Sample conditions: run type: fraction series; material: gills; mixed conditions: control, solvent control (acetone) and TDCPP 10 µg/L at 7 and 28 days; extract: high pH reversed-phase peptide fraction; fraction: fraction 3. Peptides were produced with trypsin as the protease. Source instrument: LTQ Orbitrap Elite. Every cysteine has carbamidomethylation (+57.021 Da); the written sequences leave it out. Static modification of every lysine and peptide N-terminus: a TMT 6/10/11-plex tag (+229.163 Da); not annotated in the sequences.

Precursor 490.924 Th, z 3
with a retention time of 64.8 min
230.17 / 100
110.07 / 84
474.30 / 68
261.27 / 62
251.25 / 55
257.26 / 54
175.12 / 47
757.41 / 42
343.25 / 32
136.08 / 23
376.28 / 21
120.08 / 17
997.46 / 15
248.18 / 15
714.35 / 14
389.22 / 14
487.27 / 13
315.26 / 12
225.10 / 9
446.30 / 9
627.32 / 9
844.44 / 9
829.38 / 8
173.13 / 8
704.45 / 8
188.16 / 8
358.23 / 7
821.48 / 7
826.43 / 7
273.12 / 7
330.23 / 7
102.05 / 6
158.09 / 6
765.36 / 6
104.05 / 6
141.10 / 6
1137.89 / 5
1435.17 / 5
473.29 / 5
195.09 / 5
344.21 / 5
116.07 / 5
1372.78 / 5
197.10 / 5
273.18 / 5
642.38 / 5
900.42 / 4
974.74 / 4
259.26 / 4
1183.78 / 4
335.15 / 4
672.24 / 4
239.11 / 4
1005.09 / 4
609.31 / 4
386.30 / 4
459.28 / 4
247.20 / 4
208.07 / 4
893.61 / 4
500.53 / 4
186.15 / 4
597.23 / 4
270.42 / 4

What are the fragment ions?
intact tag at 230.17 | H immonium at 110.07 | b2 at 474.30 | y1 at 175.12 | b5 at 757.41 | b1 at 343.25 | y9 at 997.46 | y6 at 714.35 | y3 at 389.22 | a1 at 315.26 | internal-SH at 225.10 | a2 at 446.30 | y5 at 627.32 | b6 at 844.44 | y7 at 829.38 | b6-H2O at 826.43 | y2-NH3 at 273.12 | y1-NH3 at 158.09 | M immonium at 104.05 | internal-SH-CO at 197.10 | b4 at 642.38 | y8 at 900.42 | internal-HT at 239.11 | y5-H2O at 609.31

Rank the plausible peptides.
LMPADSHTVDR
Reliability: 99%